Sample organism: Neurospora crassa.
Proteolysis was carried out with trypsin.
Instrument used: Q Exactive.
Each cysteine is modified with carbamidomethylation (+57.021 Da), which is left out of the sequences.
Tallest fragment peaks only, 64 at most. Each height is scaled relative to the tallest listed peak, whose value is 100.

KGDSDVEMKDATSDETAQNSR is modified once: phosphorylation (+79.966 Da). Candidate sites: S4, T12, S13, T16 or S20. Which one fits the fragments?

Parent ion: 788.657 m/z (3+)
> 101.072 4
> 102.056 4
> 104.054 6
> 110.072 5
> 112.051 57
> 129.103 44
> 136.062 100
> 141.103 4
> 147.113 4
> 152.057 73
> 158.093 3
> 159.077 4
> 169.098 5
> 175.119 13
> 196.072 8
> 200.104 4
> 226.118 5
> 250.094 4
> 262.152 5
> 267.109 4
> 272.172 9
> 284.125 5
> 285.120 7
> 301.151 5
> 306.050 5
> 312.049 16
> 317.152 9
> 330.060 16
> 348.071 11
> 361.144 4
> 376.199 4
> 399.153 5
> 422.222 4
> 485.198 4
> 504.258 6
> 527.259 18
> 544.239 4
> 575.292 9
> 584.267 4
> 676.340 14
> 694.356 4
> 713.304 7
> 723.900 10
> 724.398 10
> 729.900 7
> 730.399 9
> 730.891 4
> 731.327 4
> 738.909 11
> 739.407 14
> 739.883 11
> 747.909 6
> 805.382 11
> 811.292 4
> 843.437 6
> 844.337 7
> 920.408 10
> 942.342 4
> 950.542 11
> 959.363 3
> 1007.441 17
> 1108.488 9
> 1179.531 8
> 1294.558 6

ion(s): y10 at 1108.488, y11 at 1179.531 and y12 at 1294.558 | fits: S4 | does not fit: T12. Modification at S4 explains y9 at 1007.441, y10 at 1108.488 and y11 at 1179.531; modification at S13 does not. Ion evidence (y6 at 676.340, y7 at 805.382 and y9 at 1007.441) fits S4, not T16. With the modification at S4, the peptide reads KGDS[Phospho]DVEMKDATSDETAQNSR.

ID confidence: confident
What each peak is:
175.119,y1 +R
262.152,y2 +S
376.199,y3 +N
504.258,y4 +Q
575.292,y5 +A
676.340,y6 +T
805.382,y7 +E
920.408,y8 +D
1007.441,y9 +S
1108.488,y10 +T
1179.531,y11 +A
1294.558,y12 +D
301.151,b3 +KGD
811.292,b7
942.342,b8 +M
158.093,y1-NH3
169.098,b2-NH3
284.125,b3-NH3
485.198,b5-H3PO4
584.267,b6-H3PO4
713.304,b7-H3PO4
544.239,b10-H3PO4^2
101.072,Imm-Q
102.056,Imm-E
104.054,Imm-M